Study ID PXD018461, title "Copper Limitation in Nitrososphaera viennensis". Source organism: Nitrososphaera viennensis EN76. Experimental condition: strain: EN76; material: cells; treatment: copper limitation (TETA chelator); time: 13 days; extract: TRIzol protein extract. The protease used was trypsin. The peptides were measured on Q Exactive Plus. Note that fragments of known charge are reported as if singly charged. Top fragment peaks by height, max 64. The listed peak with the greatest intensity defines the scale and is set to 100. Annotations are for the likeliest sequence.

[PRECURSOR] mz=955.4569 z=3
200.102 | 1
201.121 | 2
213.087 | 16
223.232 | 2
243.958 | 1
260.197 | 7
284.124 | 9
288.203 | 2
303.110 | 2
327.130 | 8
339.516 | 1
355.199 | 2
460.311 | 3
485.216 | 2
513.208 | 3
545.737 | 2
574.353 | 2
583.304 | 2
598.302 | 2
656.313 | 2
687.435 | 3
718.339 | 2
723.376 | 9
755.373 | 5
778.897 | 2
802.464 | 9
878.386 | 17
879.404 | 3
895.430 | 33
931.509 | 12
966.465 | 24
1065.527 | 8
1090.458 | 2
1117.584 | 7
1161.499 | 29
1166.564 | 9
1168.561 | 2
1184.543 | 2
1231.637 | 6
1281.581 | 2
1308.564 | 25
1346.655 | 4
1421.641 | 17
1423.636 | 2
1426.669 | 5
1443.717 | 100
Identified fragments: 260.197 (y2 +LK); 460.311 (y4 +SI); 574.353 (y5 +N); 687.435 (y6 +I); 802.464 (y7 +D); 931.509 (y8 +E); 1117.584 (y9 +W); 1231.637 (y10 +N); 1346.655 (y11 +D); 1443.717 (y12 +P); 778.897 (y13^2 +L); 718.339 (b7); 878.386 (b8 +C[Carbamidomethyl]); 1090.458 (b10 +PD); 545.737 (b10^2); 1161.499 (b11 +A); 1308.564 (b12 +F); 1421.641 (b13 +L); 1426.669 (y12-NH3); 200.102 (internal QA); 201.121 (internal SI); 213.087 (internal PD); 284.124 (internal PDA); 327.130 (internal PDN); 513.208 (internal PDNW)
Candidates:
1) KFADQAGC[Carbamidomethyl]PDAFLPDNWEDINSILK - confident
PTMs: carbamidomethylation on C8 | Monoisotopic mass: 2863.3487 Da | Explained intensity: 72% | Bond coverage: 15 of 24 | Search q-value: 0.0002 | Organism: Nitrososphaera viennensis